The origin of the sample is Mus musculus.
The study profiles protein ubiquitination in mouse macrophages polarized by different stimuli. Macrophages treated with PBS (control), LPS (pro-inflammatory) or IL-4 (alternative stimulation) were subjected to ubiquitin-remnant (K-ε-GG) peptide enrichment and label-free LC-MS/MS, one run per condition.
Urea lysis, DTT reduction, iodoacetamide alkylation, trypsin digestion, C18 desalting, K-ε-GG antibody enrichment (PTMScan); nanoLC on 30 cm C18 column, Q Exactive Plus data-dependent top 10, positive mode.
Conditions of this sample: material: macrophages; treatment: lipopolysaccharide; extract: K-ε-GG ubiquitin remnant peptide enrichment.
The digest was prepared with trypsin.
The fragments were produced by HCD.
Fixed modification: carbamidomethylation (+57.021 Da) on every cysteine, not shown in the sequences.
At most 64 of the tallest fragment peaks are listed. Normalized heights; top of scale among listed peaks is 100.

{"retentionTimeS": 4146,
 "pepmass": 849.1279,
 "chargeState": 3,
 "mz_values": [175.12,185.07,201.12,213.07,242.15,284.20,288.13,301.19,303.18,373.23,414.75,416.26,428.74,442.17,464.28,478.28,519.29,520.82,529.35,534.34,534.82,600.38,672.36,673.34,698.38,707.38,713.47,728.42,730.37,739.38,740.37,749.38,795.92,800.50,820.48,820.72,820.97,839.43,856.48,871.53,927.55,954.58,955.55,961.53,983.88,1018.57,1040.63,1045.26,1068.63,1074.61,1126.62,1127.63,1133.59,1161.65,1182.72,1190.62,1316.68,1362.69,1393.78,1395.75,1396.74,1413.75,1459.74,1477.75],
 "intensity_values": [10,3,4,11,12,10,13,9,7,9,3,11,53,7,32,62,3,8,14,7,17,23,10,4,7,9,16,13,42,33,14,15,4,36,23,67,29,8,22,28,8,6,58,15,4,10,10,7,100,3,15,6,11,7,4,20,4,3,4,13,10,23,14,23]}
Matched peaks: y1 at 175.12, int(SL) at 201.12, int(LQ) at 242.15, b3 at 284.20, int(PW(kyn)) at 288.13, y2 at 303.18, y3 at 416.26, b8++ at 428.74, b9++ at 478.28, y4 at 529.35, b5 at 534.34, b10++ at 534.82, y5 at 600.38, b13-NH3++ at 698.38, y13-CH4SO++ at 707.38, y6 at 713.47, b7 at 728.42, y13-H2O++ at 730.37, y13++ at 739.38, y14++ at 795.92, y7 at 800.50, b8 at 856.48, y8 at 871.53, a9 at 927.55, y9-CH4SO at 954.58, b9 at 955.55, y9 at 1018.57, a10 at 1040.63, b10 at 1068.63, y11-CH4SO at 1126.62, y10 at 1133.59, y11 at 1190.62, y12-H2O at 1362.69, b13-NH3 at 1395.75, y13-CH4SO at 1413.75, y13-H2O at 1459.74, y13 at 1477.75
Potential peptides:
- IGLIHGHQVIPW(kyn)GDM(ox)ASLALLQR, probability 90%
Molecular formula: C114H185N33O31S
Matched intensity: 71%
Backbone bonds with an ion: 17 of 22
Protein: Vacuolar protein sorting-associated protein 29 (Vps29, Q9QZ88)
Location: 82-104
Neutral mass: 2544.362 Da